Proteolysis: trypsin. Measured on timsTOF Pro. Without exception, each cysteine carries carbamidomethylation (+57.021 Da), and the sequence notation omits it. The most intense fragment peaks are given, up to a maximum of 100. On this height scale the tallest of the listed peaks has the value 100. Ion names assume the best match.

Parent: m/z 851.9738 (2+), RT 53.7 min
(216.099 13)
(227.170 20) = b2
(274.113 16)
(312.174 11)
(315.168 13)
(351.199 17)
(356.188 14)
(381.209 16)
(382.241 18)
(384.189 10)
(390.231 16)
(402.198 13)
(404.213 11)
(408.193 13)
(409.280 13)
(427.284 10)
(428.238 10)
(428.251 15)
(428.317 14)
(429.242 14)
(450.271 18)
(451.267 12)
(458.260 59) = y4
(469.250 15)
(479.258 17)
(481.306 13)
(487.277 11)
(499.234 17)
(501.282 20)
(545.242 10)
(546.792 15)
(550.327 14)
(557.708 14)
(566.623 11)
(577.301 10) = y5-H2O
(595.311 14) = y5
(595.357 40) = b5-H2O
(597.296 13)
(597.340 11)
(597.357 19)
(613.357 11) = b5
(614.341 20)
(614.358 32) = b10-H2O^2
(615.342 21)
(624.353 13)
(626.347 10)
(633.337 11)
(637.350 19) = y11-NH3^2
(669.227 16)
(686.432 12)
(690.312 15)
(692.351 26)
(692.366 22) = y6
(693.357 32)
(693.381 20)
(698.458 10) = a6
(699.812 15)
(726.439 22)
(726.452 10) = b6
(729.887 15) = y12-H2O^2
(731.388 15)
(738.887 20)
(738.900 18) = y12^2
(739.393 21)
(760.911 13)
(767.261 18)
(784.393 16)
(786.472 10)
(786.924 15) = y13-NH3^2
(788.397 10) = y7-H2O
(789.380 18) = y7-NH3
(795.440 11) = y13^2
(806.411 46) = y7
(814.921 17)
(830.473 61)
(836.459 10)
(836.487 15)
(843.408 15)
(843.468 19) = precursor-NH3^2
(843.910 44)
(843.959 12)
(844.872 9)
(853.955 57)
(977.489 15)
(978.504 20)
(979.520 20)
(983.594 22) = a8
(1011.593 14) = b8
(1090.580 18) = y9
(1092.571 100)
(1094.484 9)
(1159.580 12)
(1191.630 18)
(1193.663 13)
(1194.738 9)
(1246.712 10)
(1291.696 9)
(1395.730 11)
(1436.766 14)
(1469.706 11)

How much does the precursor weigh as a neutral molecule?
1701.933 Da, which is the difference m/z − 1.00728 multiplied by 2.

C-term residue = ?
K, lysine.

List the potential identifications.
LLWSLLK[Carbamyl]NPHPDVK - strong

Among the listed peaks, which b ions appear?
b2, b5, b6 and b8.

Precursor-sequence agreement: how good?
The calculated value is m/z 851.9856, and the resulting error is -13.8 ppm.

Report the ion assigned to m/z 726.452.
m/z 726.452 is due to b6, that is, the first 6 residues (LLWSLL), charge 1+.